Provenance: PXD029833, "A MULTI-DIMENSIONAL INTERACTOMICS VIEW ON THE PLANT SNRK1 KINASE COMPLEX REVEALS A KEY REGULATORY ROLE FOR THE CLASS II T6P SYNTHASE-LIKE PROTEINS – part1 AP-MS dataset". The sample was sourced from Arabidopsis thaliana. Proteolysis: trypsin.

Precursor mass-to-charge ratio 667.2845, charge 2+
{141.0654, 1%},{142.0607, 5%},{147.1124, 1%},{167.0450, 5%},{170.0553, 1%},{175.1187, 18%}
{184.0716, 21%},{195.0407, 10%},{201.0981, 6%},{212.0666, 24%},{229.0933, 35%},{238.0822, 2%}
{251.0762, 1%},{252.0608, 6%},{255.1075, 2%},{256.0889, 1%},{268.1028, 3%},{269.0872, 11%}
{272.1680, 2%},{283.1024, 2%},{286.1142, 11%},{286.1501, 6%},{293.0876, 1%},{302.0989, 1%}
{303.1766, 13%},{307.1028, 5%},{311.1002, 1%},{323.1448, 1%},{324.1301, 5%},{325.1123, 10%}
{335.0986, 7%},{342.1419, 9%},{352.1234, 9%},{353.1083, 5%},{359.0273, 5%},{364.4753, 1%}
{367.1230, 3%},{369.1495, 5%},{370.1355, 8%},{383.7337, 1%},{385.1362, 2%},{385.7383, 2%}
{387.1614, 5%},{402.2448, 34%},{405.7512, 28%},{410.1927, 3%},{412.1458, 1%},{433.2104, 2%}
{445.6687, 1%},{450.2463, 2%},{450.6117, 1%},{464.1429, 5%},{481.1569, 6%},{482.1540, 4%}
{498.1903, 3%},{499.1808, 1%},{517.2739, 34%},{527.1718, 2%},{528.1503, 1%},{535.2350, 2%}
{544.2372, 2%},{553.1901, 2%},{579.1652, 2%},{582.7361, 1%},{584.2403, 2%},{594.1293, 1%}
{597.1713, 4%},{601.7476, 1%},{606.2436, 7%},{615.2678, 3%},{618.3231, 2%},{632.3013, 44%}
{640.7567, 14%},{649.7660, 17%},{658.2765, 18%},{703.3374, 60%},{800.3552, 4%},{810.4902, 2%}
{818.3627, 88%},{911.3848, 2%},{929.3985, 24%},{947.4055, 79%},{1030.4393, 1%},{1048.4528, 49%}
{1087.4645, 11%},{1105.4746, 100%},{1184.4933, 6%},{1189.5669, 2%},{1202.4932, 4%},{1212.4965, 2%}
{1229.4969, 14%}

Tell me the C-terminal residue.
Arginine (R).

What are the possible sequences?
1. NNGTEDADDVQR	0.99

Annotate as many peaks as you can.
* 175.1187 = y1+
* 201.0981 = a2+
* 212.0666 = b2-NH3+
* 229.0933 = b2+
* 268.1028 = b3-H2O+
* 269.0872 = b3-NH3+
* 286.1142 = b3+
* 286.1501 = y2-NH3+
* 302.0989 = int DAD
* 303.1766 = y2+
* 369.1495 = b4-H2O+
* 370.1355 = b4-NH3+
* 387.1614 = b4+
* 402.2448 = y3+
* 498.1903 = b5-H2O+
* 499.1808 = b5-NH3+
* 517.2739 = y4+
* 544.2372 = y10-H2O++
* 601.7476 = y11-NH3++
* 615.2678 = y5-NH3+
* 632.3013 = y5+
* 658.2765 = p-H2O++
* 703.3374 = y6+
* 800.3552 = y7-H2O+
* 818.3627 = y7+
* 929.3985 = y8-H2O+
* 947.4055 = y8+
* 1030.4393 = y9-H2O+
* 1048.4528 = y9+
* 1087.4645 = y10-H2O+
* 1105.4746 = y10+
* 1202.4932 = y11-NH3+

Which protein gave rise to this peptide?
Probable mediator of RNA polymerase II transcription subunit 19b (MED19B, Q6NQD9), residues 179 to 190; the same sequence is also encoded elsewhere (other genes: 2).

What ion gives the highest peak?
Ion: y10+. m/z: 1105.4746. Corresponds to the last 10 residues (GTEDADDVQR), charge 1+.